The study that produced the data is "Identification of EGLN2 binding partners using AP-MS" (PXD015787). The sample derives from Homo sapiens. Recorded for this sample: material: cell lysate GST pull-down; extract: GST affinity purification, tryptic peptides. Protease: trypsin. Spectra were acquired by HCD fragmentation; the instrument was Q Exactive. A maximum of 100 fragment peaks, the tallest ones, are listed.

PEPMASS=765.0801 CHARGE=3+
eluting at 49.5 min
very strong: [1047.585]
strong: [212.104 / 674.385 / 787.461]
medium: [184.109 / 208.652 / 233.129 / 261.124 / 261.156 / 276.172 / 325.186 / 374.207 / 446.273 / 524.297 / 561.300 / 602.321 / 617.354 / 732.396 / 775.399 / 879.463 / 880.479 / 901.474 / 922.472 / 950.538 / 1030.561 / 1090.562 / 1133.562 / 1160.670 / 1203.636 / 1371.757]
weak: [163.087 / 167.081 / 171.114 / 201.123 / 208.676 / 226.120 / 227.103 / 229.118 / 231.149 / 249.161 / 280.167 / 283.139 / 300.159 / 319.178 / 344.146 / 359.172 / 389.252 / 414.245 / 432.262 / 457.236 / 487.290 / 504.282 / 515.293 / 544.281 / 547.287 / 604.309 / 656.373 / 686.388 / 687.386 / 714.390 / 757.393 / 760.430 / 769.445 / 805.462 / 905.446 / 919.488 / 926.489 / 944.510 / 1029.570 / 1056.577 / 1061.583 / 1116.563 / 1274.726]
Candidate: [Carbamyl]-FKLDLDFPNLPYLLDGKNK (85%); something unlisted (15%)
Error: +1.3 ppm
Share of listed intensity explained: 72%
Protein's organism: Homo sapiens
Neutral mass: 2292.218 Da
Order taken from the database: F1-K2, L5-D6, N18-K19
Fragment ions: y9 at 1047.585, PN internal at 212.104, y7 at 787.461, y6 at 674.385, y4 at 446.273, PY-CO internal at 233.129, y9++ at 524.297, y5 at 561.300, PY internal at 261.124, y8 at 950.538, b9 at 1133.562, PNL internal at 325.186, b6 at 775.399, b7 at 922.472, LPY internal at 374.207, PYLLD internal at 602.321, y12 at 1371.757, y2 at 261.156, y9-NH3 at 1030.561, y10 at 1160.670, PN-CO internal at 184.109, b4 at 547.287, DLD internal at 344.146, y11 at 1274.726, b3 at 432.262, b7-NH3 at 905.446, y3 at 389.252, y9-H2O++ at 515.293, b6-H2O at 757.393, y9-H2O at 1029.570, LD-CO internal at 201.123, b2 at 319.178, LPYL internal at 487.290, y12++ at 686.388, y6-H2O at 656.373, FPN internal at 359.172, LD internal at 229.118, a1 at 163.087